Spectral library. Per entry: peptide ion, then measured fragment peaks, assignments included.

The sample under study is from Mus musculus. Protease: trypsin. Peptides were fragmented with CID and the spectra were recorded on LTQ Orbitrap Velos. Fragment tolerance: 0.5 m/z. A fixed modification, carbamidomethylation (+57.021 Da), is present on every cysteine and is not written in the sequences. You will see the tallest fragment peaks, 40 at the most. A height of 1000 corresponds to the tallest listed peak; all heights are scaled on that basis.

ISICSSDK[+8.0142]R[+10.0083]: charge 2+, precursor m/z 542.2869
m/z: 185.2 | y: 155 | label: y1
m/z: 201.1 | y: 57 | label: b2
m/z: 296.4 | y: 78 | label: b3-H2O
m/z: 303.4 | y: 69 | label: y2-H2O
m/z: 320.4 | y: 151
m/z: 321.4 | y: 1000 | label: y2
m/z: 322.1 | y: 57
m/z: 385.8 | y: 203 | label: y6 2+
m/z: 442.4 | y: 517 | label: y7 2+
m/z: 450.2 | y: 104
m/z: 476.7 | y: 70
m/z: 485.9 | y: 737 | label: y8 2+
m/z: 488.1 | y: 70
m/z: 489.0 | y: 64
m/z: 490.8 | y: 88
m/z: 496.6 | y: 77
m/z: 499.4 | y: 70
m/z: 500.4 | y: 56
m/z: 505.6 | y: 83
m/z: 506.6 | y: 111
m/z: 511.4 | y: 63
m/z: 514.5 | y: 72
m/z: 515.5 | y: 82
m/z: 516.3 | y: 61
m/z: 563.3 | y: 85
m/z: 609.5 | y: 81
m/z: 610.4 | y: 458 | label: y5
m/z: 611.5 | y: 93 | label: y5 isotope
m/z: 613.5 | y: 61
m/z: 632.3 | y: 62
m/z: 650.5 | y: 75
m/z: 651.4 | y: 58
m/z: 745.5 | y: 95 | label: b7-H2O
m/z: 763.4 | y: 402 | label: b7
m/z: 764.5 | y: 146 | label: b7 isotope
m/z: 769.5 | y: 75
m/z: 770.5 | y: 617 | label: y6
m/z: 771.5 | y: 134 | label: y6 isotope
m/z: 883.7 | y: 179 | label: y7
m/z: 970.6 | y: 119 | label: y8
P(correct): 0.99